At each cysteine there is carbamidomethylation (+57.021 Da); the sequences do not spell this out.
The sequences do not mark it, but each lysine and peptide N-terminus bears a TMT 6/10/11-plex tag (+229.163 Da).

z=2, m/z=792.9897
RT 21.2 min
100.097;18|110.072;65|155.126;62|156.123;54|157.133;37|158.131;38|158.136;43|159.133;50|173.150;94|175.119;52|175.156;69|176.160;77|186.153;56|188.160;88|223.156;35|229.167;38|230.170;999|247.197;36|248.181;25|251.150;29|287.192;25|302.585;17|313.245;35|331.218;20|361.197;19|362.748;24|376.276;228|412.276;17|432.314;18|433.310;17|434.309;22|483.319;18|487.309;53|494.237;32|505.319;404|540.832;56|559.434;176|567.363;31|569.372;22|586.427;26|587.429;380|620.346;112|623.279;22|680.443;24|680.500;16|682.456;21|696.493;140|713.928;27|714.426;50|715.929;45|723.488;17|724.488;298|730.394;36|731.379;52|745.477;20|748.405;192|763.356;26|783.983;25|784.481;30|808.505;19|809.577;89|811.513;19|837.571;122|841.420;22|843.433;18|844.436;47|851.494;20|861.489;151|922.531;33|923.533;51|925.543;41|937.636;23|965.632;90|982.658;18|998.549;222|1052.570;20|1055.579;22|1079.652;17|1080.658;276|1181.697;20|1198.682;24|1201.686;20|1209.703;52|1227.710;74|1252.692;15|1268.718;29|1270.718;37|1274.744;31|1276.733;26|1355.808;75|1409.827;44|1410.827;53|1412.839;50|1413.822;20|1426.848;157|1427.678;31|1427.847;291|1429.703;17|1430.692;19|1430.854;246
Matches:
  KHIQDEK: firm
Modifications: only the fixed ones
Chemical formula: C62[13C]12H124N15[15N]3O19
Calculated monoisotopic mass: 1583.9604 Da
Precursor mass error: +2.8 ppm
Matched intensity: 59%
Bond coverage: 6 of 6
From protein: Branched-chain alpha-ketoacid dehydrogenase kinase (Bckdk, O55028)
Fragment matches:
* 230.170 = cleaved tag
* 505.319 = y2
* 587.429 = b1
* 724.488 = b2
* 1080.658 = b5
* 376.276 = y1
* 998.549 = y6
* 748.405 = y4
* 559.434 = a1
* 861.489 = y5
* 696.493 = a2
* 837.571 = b3
* 620.346 = y3
* 965.632 = b4
* 809.577 = a3
* 110.072 = imm(H)
* 540.832 = b5 2+
* 487.309 = y2-H2O
* 1209.703 = b6
* 731.379 = y4-NH3
* 730.394 = y4-H2O
* 223.156 = int(HI-CO)
* 494.237 = int(HIQD)
* 784.481 = parent-NH3 2+
* 251.150 = int(HI)
* 783.983 = parent-H2O 2+
* 937.636 = a4
* 483.319 = b4 2+

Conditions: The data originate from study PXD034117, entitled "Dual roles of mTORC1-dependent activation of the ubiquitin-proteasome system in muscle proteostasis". Source species: Mus musculus. Recorded for this sample: material: skeletal muscle. Peptides were produced with trypsin as the protease. Note that the instrument was Q Exactive HF.